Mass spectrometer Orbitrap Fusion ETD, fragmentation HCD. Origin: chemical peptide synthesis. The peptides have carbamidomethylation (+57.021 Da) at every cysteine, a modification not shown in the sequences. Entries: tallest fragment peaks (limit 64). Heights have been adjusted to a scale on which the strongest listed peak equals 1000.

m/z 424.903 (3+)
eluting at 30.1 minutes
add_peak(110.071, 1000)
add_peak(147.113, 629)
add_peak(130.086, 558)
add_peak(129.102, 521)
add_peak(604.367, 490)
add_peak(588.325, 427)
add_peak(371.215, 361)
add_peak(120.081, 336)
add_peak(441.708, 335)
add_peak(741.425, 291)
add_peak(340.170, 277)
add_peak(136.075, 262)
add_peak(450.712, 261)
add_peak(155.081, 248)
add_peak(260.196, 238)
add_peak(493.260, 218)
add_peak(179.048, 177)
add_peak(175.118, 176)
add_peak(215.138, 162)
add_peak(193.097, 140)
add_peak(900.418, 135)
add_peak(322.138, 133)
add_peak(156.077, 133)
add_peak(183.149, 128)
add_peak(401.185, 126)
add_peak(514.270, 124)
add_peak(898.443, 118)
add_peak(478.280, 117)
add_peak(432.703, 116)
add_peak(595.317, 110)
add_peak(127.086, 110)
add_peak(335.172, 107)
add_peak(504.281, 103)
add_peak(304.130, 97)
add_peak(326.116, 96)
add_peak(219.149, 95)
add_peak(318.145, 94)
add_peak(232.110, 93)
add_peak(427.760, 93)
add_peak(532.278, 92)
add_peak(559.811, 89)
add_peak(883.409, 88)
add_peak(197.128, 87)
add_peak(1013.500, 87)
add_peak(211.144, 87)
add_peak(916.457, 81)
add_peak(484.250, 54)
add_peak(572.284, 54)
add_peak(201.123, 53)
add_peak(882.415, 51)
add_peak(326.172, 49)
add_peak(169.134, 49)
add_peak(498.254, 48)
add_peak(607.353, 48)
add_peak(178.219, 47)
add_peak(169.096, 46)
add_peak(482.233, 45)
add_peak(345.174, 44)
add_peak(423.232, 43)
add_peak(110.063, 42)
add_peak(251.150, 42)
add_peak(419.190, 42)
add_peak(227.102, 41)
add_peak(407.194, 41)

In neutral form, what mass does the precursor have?
1271.687 Da = 3 × (m/z − 1.00728).

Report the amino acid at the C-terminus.
The residue is lysine (K).

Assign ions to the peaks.
| m/z | ion |
|---|---|
| 147.113 | y1 +K |
| 260.196 | y2 +L |
| 604.367 | y6 |
| 741.425 | y7 +H |
| 371.215 | y7(2+) |
| 427.760 | y8(2+) +L |
| 478.280 | y9(2+) +T |
| 559.811 | y10(2+) +Y |
| 588.325 | y11(2+) +G |
| 155.081 | b2 +PG |
| 318.145 | b3 +Y |
| 419.190 | b4 +T |
| 532.278 | b5 +L |
| 335.172 | b6(2+) +H |
| 407.194 | b8(2+) +GS |
| 900.418 | b9 +S |
| 450.712 | b9(2+) |
| 1013.500 | b10 +L |
| 129.102 | y1-H2O |
| 130.086 | y1-NH3 |
| 401.185 | b4-H2O |
| 514.270 | b5-H2O |
| 326.172 | b6-H2O(2+) |
| 882.415 | b9-H2O |
| 441.708 | b9-H2O(2+) |
| 498.254 | b10-H2O(2+) |
| 127.086 | a2 |
| 504.281 | a5 |
| 197.128 | int TL-H2O |
| 201.123 | int SL |
| 215.138 | int TL |
| 251.150 | int LH |
| 304.130 | int GYT-H2O |
| 322.138 | int GYT |
| 345.174 | int GSSL |
| 110.071 | immonium H |
| 136.075 | immonium Y |

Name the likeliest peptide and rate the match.
PGYTLHGSSLLK
Assignment confidence: confident, 99%

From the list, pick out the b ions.
b2, b3, b4, b5, b6, b8, b9 and b10.